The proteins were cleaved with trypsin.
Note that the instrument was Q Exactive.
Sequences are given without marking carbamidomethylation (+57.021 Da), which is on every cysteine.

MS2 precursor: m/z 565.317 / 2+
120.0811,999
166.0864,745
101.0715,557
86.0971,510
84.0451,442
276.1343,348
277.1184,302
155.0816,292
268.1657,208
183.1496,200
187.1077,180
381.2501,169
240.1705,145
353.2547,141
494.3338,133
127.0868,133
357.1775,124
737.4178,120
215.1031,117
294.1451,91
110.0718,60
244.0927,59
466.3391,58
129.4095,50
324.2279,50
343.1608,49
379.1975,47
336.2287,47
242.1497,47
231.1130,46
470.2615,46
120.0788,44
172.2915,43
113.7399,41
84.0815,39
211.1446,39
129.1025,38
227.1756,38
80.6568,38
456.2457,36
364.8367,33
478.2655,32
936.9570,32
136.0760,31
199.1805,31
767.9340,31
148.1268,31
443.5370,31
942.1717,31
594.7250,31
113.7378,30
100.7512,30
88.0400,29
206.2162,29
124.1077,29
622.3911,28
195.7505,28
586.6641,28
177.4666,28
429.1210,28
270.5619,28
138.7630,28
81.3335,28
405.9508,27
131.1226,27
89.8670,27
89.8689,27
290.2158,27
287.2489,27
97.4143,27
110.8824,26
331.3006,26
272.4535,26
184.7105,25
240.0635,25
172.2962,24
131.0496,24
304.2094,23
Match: GPILLQDVQF
Match probability: 0.99
Monoisotopic mass: 1128.6179 Da
Matched intensity: 81%
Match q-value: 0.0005
Measured neutral mass: 1128.619 Da
Annotation:
m/z 166.0864: y_1
m/z 294.1451: y_2
m/z 155.0816: b_2
m/z 268.1657: b_3
m/z 381.2501: b_4
m/z 494.3338: b_5
m/z 622.3911: b_6
m/z 737.4178: b_7
m/z 276.1343: y_2-18
m/z 277.1184: y_2-17
m/z 127.0868: a_2
m/z 240.1705: a_3
m/z 353.2547: a_4
m/z 466.3391: a_5
m/z 183.1496: internal PI-28
m/z 187.1077: internal DV-28
m/z 199.1805: internal IL-28
m/z 211.1446: internal PI
m/z 215.1031: internal DV
m/z 227.1756: internal IL
m/z 242.1497: internal LQ
m/z 244.0927: internal QD
m/z 324.2279: internal PIL
m/z 343.1608: internal QDV
m/z 357.1775: internal LQD
m/z 456.2457: internal LQDV
m/z 470.2615: internal LLQD
m/z 84.0451: imm(Q-17)
m/z 86.0971: imm(L/I)
m/z 88.0400: imm(D)
m/z 101.0715: imm(Q)
m/z 120.0811: imm(F)